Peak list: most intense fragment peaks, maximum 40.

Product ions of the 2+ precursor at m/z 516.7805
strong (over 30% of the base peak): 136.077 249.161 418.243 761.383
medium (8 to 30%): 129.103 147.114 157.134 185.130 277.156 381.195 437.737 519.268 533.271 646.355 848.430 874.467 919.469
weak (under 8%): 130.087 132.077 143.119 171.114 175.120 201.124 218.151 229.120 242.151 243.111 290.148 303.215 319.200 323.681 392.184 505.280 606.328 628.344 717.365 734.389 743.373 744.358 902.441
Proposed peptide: IANQTWTAK
Assignment confidence: 0.99
PTMs: none
Chemical formula: C46H73N13O14
Mass error: +6.2 ppm
Share of listed intensity explained: 21%
From protein: Obg-like ATPase 1 (YBN5, A0A1D8PDE8)
Position in protein: 203-211
Protein's organism: Candida albicans
Precursor neutral mass: 1031.546 Da
Peaks accounted for: 129.103 [y1-H2O], 130.087 [y1-NH3], 147.114 [y1], 157.134 [a2], 185.130 [b2], 201.124 [y2-NH3], 218.151 [y2], 319.200 [y3], 505.280 [y4], 606.328 [y5], 717.365 [y6-NH3], 734.389 [y6], 848.430 [y7], 902.441 [y8-NH3], 919.469 [y8]

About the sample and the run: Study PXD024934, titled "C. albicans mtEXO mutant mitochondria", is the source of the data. In terms of species, the sample is from Candida albicans. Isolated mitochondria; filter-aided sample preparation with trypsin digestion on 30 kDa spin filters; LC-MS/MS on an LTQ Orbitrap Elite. Recorded for this sample: material: isolated mitochondria; extract: FASP trypsin digest. The digestion used trypsin. Which instrument and fragmentation? LTQ Orbitrap Elite and HCD.